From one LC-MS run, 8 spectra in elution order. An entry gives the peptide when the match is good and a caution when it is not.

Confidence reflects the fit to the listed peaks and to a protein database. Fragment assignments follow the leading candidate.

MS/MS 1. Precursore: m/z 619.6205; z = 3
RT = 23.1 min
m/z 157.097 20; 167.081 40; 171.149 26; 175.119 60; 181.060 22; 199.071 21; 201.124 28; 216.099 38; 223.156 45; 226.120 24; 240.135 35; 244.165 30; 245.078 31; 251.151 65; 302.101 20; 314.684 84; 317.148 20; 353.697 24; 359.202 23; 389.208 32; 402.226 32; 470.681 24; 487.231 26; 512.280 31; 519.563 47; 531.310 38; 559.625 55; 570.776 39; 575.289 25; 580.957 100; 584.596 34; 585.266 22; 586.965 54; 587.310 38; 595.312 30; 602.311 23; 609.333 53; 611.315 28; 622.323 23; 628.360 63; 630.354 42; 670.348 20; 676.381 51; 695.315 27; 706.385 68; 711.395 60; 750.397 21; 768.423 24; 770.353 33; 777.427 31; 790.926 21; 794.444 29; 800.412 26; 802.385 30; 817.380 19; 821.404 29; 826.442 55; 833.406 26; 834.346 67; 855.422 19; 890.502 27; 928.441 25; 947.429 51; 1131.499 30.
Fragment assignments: y1 +R at 175.12, y4 +PKM at 531.31, y5 +P at 628.36, y5 2+ at 314.68, b7 at 834.35, b8 +I at 947.43, y6-H3PO4 at 711.40, b10-H3PO4 at 1131.50, precursor-H3PO4 3+ at 586.97
Sequences that fit:
1. RQEM[Oxidation]ESGITT[Phospho]PPKMR, 90%

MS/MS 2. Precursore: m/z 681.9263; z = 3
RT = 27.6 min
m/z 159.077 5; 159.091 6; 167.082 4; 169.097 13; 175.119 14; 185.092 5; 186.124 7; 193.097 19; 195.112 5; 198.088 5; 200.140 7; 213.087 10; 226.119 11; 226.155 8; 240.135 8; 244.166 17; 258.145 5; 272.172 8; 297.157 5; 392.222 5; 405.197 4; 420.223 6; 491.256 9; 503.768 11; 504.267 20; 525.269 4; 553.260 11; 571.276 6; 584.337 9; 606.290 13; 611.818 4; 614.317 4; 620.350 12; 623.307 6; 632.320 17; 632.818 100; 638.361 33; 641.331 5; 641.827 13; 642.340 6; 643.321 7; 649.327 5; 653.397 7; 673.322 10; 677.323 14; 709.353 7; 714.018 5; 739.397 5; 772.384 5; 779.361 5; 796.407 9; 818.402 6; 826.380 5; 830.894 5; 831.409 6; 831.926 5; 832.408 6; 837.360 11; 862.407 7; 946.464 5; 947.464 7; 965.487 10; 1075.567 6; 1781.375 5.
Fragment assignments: y1 +R at 175.12, y4 +STG at 420.22, y5 +A at 491.26, y6 +D at 606.29, y7 +A at 677.32, y8 +C[Carbamidomethyl] at 837.36, b2 +AK at 200.14, b7 at 673.32, W immonium at 159.09
Sequences that fit:
1. AKSPSSDS[Phospho]WT[Phospho]C[Carbamidomethyl]ADASTGR, 30%
2. AKS[Phospho]PSSDS[Phospho]WTC[Carbamidomethyl]ADASTGR, 20%
3. AKS[Phospho]PSS[Phospho]DSWTC[Carbamidomethyl]ADASTGR, 10%
4. AKS[Phospho]PS[Phospho]SDSWTC[Carbamidomethyl]ADASTGR, 5%
Localization is not certain.

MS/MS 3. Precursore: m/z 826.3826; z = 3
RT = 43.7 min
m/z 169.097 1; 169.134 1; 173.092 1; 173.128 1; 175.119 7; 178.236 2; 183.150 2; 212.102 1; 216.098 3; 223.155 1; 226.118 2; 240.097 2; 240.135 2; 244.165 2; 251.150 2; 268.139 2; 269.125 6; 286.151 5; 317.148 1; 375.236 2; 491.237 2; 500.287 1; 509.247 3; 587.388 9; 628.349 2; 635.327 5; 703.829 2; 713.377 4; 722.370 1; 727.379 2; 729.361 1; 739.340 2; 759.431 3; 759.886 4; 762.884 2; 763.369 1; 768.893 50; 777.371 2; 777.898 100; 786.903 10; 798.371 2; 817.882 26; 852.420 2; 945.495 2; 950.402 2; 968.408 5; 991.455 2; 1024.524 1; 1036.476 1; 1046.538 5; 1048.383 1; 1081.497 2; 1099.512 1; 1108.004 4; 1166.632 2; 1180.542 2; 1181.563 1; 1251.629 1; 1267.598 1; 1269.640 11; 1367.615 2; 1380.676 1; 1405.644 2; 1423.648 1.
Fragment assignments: y1 +R at 175.12, y4 +PLD at 500.29, y6 +GA at 628.35, y8 +SH at 852.42, y10 +TA at 1024.52, y12 +QD at 1267.60, b2 +SQ at 216.10, b3 +T at 317.15, b10 at 1036.48, y14-H2O at 1423.65
Sequences that fit:
1. SQTPLS[Phospho]TAAVSSQDTASHGAPLDR, 35%
2. SQTPLST[Phospho]AAVSSQDTASHGAPLDR, 15%
3. SQTPLSTAAVSS[Phospho]QDTASHGAPLDR, 10%
4. SQTPLSTAAVS[Phospho]SQDTASHGAPLDR, 10%
Localization is not certain.

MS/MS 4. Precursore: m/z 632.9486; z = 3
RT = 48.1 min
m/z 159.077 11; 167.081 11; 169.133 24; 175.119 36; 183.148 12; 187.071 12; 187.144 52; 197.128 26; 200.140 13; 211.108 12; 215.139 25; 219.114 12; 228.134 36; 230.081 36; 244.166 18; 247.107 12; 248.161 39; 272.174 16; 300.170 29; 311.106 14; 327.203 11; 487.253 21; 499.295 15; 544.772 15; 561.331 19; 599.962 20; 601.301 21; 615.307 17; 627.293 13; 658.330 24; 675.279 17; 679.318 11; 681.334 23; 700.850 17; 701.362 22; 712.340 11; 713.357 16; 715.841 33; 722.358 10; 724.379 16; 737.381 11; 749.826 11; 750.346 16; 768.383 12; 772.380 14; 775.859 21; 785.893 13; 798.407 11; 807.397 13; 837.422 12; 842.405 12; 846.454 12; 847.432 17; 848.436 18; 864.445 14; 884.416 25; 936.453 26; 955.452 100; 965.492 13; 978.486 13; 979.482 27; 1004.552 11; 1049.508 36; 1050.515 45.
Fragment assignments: y1 +R at 175.12, y8 2+ at 487.25, y9 2+ +D at 544.77, y10 2+ +L at 601.30, y11 2+ +N at 658.33, y12 2+ +D at 715.84, y13 2+ +L at 772.38, b2 +GE at 187.07, a2 at 159.08
Sequences that fit:
1. GES[Phospho]LDNLDSQRPGSWR, 90%

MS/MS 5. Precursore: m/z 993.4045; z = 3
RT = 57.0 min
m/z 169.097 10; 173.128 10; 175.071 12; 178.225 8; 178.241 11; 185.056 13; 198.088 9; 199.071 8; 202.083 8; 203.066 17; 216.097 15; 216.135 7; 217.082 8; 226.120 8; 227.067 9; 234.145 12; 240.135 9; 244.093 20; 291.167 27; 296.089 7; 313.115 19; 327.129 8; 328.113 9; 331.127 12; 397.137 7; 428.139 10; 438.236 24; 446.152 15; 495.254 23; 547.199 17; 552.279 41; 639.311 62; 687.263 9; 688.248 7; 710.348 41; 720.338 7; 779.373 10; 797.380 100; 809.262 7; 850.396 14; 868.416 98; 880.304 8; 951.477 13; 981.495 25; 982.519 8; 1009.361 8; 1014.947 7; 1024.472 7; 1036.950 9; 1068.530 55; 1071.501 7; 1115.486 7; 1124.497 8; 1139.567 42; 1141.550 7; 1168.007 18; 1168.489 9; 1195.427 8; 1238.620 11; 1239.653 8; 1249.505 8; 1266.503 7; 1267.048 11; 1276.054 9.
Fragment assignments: y2 +SK at 234.15, y3 +G at 291.17, y4 +F at 438.24, y5 +G at 495.25, y6 +G at 552.28, y7 +S at 639.31, y8 +A at 710.35, y9 +S at 797.38, y10 +A at 868.42, y11 +L at 981.50, y12 +S at 1068.53, y13 +A at 1139.57, b2 +DS at 203.07, b3 +Q at 331.13, b4 +D at 446.15, b5 +T at 547.20, y2-H2O at 216.14, y9-H2O at 779.37, y10-H2O at 850.40, b2-H2O at 185.06, b3-H2O at 313.12, b4-H2O at 428.14, b7-H2O at 687.26, b7-NH3 at 688.25, a2 at 175.07, internal SQ-H2O at 198.09, internal DT-H2O at 199.07, internal SGG at 202.08, internal SQ at 216.10, internal DT at 217.08, internal QD at 244.09
Sequences that fit:
1. DSQDTSAEQS[Phospho]DHDDEVASLASASGGFGSK, 60%
2. DSQDTS[Phospho]AEQSDHDDEVASLASASGGFGSK, 35%
Localization is not certain.

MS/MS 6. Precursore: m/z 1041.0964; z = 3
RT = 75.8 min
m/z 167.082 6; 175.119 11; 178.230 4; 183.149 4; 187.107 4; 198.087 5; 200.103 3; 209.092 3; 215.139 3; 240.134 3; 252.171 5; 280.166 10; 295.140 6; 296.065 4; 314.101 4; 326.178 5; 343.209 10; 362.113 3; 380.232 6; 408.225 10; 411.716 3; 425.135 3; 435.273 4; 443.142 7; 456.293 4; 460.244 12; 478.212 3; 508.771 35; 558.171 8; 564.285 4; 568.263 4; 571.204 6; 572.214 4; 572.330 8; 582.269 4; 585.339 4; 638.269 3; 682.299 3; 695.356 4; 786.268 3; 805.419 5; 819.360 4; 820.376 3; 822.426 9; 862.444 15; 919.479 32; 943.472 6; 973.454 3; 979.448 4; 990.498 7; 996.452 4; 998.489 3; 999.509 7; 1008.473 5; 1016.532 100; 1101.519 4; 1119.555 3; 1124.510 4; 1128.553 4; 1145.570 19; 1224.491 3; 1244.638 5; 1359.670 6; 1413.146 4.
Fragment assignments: y1 +R at 175.12, y3 +LF at 435.27, y4 +H at 572.33, y6 +SY at 822.43, y6 2+ at 411.72, y7 +P at 919.48, y7 2+ at 460.24, y8 +P at 1016.53, y8 2+ at 508.77, y9 +E at 1145.57, y10 +V at 1244.64, y11 +D at 1359.67, b3 +AGS[Phospho] at 296.07, y8-NH3 at 999.51, y9-NH3 at 1128.55, y9-H2O 2+ at 564.29, b3-H3PO4 at 198.09, b4-H3PO4 at 295.14, b5-H3PO4 at 408.23, b7-H3PO4 at 682.30, b10-H3PO4 at 996.45, b11-H3PO4 at 1124.51, internal C[Carbamidomethyl]NS at 362.11, internal PPSYH at 582.27, internal PPSYHL at 695.36
Sequences that fit:
1. AGS[Phospho]PLC[Carbamidomethyl]NSNLQDS[Phospho]EEDVEPPSYHLFR, 90%
2. AGS[Phospho]PLC[Carbamidomethyl]NS[Phospho]NLQDSEEDVEPPSYHLFR, 5%
Localization is not certain.

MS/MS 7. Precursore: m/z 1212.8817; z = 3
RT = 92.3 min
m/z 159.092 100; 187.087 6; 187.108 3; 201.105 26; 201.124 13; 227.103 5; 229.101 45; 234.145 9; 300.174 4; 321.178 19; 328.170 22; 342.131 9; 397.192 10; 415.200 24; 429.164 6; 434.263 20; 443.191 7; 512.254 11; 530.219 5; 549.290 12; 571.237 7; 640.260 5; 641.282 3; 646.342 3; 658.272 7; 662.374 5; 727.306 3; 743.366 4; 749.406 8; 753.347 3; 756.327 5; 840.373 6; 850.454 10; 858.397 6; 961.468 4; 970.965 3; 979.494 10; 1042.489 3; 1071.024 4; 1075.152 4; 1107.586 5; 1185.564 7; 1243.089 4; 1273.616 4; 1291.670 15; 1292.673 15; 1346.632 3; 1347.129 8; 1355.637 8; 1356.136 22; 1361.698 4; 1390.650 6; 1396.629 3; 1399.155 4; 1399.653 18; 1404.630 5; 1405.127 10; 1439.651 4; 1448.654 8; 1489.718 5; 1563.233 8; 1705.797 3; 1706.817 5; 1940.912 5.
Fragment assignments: y2 +SK at 234.15, y3 +S at 321.18, y4 +I at 434.26, y5 +D at 549.29, y6 +L at 662.37, y7 +S at 749.41, y8 +T at 850.45, y9 +E at 979.49, y10 +K at 1107.59, y12 +PS at 1291.67, y12 2+ at 646.34, y25 2+ at 1404.63, b3 +DLW at 415.20, b4 +P at 512.25, y25-H3PO4 2+ at 1355.64, y26-H3PO4 2+ at 1399.16, b3-H2O at 397.19, a2 at 201.12, internal VS at 187.11, internal PM-CO at 201.11, internal PE at 227.10, internal PM at 229.10, internal LW at 300.17, internal PMV at 328.17, internal PED at 342.13, internal SPED at 429.16, internal PEDTQ at 571.24, internal PEDTQS at 658.27, W immonium at 159.09, y12 isotope at 1292.67, y25-H3PO4 2+ isotope at 1356.14, y25 2+ isotope at 1405.13
Sequences that fit:
1. DLWPMVSPEDTQSLSFSEES[Phospho]PSKETSLDISSK, 70%
2. DLWPMVSPEDTQSLSFS[Phospho]EESPSKETSLDISSK, 10%
3. DLWPMVSPEDTQSLS[Phospho]FSEESPSKETSLDISSK, 5%
4. DLWPMVSPEDTQS[Phospho]LSFSEESPSKETSLDISSK, 5%
Localization is not certain.

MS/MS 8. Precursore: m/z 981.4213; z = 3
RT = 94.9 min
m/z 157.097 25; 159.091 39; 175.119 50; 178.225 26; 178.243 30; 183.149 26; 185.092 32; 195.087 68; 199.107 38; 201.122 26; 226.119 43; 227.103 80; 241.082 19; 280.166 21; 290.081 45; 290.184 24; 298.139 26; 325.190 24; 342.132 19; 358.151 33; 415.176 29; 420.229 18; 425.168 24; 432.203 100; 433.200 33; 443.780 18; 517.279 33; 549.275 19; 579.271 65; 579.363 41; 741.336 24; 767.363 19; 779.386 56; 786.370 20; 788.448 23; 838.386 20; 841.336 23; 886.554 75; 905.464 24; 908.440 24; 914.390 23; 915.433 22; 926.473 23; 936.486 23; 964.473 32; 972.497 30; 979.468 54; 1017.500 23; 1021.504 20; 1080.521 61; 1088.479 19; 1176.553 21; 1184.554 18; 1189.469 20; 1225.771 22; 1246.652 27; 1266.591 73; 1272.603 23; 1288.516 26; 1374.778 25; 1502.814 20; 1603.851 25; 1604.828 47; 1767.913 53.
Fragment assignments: y1 +R at 175.12, y3 +PC[Carbamidomethyl] at 432.20, y4 +F at 579.27, y6 +SL at 779.39, y7 +E at 908.44, y8 +A at 979.47, y9 +T at 1080.52, y10 +W at 1266.59, b2 +EP at 227.10, b8 at 914.39, b11 +C[Carbamidomethyl]DV at 1288.52, y3-NH3 at 415.18, a2 at 199.11, W immonium at 159.09
Sequences that fit:
1. EPVVNDEMC[Carbamidomethyl]DVC[Carbamidomethyl]EVWTAESLFPC[Carbamidomethyl]R, 99%

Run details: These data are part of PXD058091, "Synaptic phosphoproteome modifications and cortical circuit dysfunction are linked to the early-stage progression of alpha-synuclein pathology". This sample is of Mus musculus origin. Conditions of this sample: strain: C57; material: sensorimotor cortex homogenate; treatment: monomeric alpha-synuclein (control); time: 3 months post-injection; extract: phosphopeptide enrichment (PolyMAC). The proteins were cleaved with trypsin. Tandem mass spectra were obtained on Orbitrap Fusion Lumos by means of HCD fragmentation.